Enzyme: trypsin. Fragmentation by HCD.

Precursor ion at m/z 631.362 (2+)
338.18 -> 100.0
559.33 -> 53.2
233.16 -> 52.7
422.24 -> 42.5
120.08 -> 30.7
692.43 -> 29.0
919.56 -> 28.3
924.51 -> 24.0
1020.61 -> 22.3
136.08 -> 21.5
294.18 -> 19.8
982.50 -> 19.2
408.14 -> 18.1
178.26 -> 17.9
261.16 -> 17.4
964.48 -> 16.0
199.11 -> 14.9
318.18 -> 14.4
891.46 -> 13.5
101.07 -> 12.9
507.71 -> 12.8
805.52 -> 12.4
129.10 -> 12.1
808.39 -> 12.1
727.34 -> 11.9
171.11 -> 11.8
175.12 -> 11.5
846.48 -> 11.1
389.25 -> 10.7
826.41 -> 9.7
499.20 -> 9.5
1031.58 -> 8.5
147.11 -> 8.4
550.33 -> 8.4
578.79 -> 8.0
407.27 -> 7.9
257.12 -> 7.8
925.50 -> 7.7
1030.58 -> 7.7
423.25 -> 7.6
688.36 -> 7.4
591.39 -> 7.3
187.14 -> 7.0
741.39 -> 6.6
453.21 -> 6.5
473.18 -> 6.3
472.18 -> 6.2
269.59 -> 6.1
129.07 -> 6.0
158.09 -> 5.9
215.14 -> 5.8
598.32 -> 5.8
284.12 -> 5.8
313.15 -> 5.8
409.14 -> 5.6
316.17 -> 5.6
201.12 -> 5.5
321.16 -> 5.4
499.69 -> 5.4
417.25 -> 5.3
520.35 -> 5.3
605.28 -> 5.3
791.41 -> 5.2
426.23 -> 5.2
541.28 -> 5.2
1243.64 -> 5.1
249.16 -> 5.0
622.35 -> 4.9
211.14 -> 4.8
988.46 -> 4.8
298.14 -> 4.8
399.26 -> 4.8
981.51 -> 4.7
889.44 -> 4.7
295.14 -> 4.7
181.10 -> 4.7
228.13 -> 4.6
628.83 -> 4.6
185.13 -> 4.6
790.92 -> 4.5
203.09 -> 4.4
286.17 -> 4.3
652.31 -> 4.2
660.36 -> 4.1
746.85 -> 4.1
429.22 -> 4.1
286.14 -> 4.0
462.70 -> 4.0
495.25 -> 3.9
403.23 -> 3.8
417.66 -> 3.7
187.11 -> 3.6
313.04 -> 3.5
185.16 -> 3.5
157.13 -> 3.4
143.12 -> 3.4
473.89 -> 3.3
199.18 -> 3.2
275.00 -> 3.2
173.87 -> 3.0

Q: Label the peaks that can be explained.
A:
y1 147.11
y2 294.18
y3 407.27
y4 520.35
y5 591.39
y6 692.43
y7 805.52
y8 919.56
y9 1020.61
y10++ 559.33
y1-H2O 129.10
y3-H2O 389.25
y10-H2O++ 550.33
p-H2O++ 622.35
internal SPT 286.14
internal LTA 286.17
internal PTN-H2O 295.14
internal PTN 313.15
internal LTAL 399.26
internal PTNL 426.23
immonium F 120.08

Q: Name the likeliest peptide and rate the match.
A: GSPTNLTALIFK, probability 99%